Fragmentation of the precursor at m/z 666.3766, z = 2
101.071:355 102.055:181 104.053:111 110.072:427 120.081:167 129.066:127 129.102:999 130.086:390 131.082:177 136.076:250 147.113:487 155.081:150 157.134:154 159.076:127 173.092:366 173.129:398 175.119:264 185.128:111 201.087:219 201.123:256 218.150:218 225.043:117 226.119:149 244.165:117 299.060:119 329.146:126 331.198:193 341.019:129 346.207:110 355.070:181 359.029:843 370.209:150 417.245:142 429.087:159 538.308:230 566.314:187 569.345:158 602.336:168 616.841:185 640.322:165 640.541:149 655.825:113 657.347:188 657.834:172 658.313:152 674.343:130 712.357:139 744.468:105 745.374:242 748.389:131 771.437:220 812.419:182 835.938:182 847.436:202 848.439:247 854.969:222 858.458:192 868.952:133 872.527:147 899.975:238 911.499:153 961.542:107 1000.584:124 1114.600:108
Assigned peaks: 101.071: imm(Q), 104.053: imm(M), 129.102: y1-H2O, 130.086: y1-NH3, 147.113: y1, 173.129: a2, 201.123: b2, 218.150: y2, 566.314: y10^2+, 616.841: y11^2+, 744.468: y7, 872.527: y8, 1000.584: y9, 1114.600: b10
Rank 1: VTMQQVARTVAK
Match confidence: confident
Other candidates: n/a
Calculated mass: 1330.7391 Da; Share of listed intensity explained: 30%; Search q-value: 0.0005; Protein: Calcium uptake protein 1, mitochondrial (Micu1, Q8VCX5); Location: 396-407; Protein's organism: Mus musculus; Precursor neutral mass: 1330.739 Da

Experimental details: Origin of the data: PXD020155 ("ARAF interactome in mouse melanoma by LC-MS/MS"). The sample under study is from Mus musculus. Conditions of this sample: strain: NRAS-mutated mouse melanoma cells; material: cultured melanoma cells; medium: HAM F-12 with 10% fetal bovine serum; extract: anti-ARAF immunoprecipitation, on-bead tryptic digest. Digest: trypsin. Instrument used: Q Exactive HF-X. Fragmentation used: HCD.